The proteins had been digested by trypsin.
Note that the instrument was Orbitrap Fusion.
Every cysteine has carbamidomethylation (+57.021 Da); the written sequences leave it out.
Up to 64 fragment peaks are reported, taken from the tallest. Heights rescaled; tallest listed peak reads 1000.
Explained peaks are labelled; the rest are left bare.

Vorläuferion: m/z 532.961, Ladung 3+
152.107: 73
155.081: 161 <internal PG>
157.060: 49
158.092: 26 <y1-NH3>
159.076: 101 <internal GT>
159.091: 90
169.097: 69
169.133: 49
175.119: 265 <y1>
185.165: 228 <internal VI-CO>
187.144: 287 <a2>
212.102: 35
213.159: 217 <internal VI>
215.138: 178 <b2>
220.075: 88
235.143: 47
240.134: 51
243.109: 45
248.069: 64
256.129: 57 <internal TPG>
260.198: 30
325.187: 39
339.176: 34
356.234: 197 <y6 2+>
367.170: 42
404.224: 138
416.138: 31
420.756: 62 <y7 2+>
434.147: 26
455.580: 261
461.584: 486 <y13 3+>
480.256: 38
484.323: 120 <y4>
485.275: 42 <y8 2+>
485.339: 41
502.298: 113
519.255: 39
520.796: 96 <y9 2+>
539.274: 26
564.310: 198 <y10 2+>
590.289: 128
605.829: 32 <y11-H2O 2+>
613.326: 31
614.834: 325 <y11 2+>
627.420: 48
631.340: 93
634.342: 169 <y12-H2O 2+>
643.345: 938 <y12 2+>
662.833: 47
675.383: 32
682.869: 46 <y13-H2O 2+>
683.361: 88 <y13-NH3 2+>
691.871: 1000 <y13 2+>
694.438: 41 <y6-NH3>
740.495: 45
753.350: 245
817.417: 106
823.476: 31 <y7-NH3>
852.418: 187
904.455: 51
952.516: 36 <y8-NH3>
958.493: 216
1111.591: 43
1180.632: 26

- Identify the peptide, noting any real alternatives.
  {"LTPGTSAEEARPVIR": 0.99}
Likely also present: CSWEGGQLK, charge 2, m/z 532.74; its peaks: 248.069 b2 | 260.198 y2 | 434.147 b3 | 502.298 y5 | 631.340 y6 | 817.417 y7 | 904.455 y8